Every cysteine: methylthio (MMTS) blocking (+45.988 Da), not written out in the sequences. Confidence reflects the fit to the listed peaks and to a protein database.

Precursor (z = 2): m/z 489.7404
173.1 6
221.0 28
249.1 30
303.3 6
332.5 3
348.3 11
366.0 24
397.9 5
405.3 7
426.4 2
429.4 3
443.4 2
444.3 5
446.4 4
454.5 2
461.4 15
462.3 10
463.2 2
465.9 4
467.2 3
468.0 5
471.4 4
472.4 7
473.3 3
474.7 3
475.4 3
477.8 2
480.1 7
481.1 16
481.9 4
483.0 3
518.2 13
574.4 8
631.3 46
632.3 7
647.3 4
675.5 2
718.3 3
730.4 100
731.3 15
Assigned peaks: a2 221.0; b2 249.1; b3 348.3; y7²⁺ 366.0; b4 405.3; y4 461.4; prec-H2O²⁺ 481.1; b5 518.2; y5 574.4; y6 631.3; y6 iso1 632.3; b6 647.3; b7 718.3; y7 730.4; y7 iso1 731.3
Leading candidate: CVVGIEANK
Match confidence: 0.99
Elemental formula: C40H71N11O13S2
Calculated monoisotopic mass: 977.4674 Da
Precursor error: -1.2 ppm
Explained intensity: 77%
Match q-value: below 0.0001
Order not shown by the fragments: C1-V2, N8-K9

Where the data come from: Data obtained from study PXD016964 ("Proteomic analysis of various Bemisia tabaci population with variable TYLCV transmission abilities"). organism=Bemisia tabaci. Whole-body proteomes of nine laboratory-reared whitefly populations from two cryptic species (MEAM1 and MED) differing in their ability to transmit Tomato yellow leaf curl virus were compared. The aim was to find insect and bacterial symbiont proteins associated with efficient virus transmission, with three biological and three technical replicates per population. Cleavage enzyme: trypsin. Note that the instrument was LTQ Orbitrap Velos. Fragment tolerance: 0.5 m/z.